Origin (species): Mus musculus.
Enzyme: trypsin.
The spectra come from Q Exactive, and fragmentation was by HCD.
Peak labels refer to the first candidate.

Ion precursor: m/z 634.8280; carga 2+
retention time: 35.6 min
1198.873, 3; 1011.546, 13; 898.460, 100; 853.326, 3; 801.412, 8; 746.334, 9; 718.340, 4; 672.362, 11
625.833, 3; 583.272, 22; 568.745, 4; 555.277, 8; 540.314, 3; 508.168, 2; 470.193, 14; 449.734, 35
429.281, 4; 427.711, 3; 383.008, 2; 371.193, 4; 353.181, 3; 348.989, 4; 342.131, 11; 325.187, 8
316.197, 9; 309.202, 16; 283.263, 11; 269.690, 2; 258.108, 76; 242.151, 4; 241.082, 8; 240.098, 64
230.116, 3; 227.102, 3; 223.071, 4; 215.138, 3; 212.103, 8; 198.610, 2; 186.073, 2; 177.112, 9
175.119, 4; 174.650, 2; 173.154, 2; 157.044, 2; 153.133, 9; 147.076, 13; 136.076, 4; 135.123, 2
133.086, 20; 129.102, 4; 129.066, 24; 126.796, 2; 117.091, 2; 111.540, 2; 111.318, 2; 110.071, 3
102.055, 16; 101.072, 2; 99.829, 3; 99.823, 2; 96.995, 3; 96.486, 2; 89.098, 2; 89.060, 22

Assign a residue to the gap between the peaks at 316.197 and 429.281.
Taking the difference yields 113.084, in agreement with leucine or isoleucine (L/I), residue mass 113.084.

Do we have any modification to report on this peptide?
Yes. What should be reported: a heavy SILAC label on K10.

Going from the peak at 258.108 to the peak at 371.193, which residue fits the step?
The separation is 113.085, consistent with leucine or isoleucine (L/I) at residue mass 113.084.

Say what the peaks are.
y1 +K(+6) (153.13), y2 +Y (316.20), y3 +L (429.28), y5 +DQ (672.36), y6 +E (801.41), y7 +P (898.46), y7(2+) (449.73), y8 +I (1011.55), b2 +EQ (258.11), b3 +I (371.19), y1-H2O (135.12), y4-NH3 (540.31), b2-H2O (240.10), b2-NH3 (241.08), b3-H2O (353.18), a1 (102.06), a2 (230.12), PE internal (227.10), QI internal (242.15), PED internal (342.13), PEDQL internal (583.27), PEDQLY internal (746.33), imm. Q (101.07), imm. Y (136.08)

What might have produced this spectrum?
EQIPEDQLYK(+6) [almost certain, 99%]

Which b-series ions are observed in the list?
b2 and b3.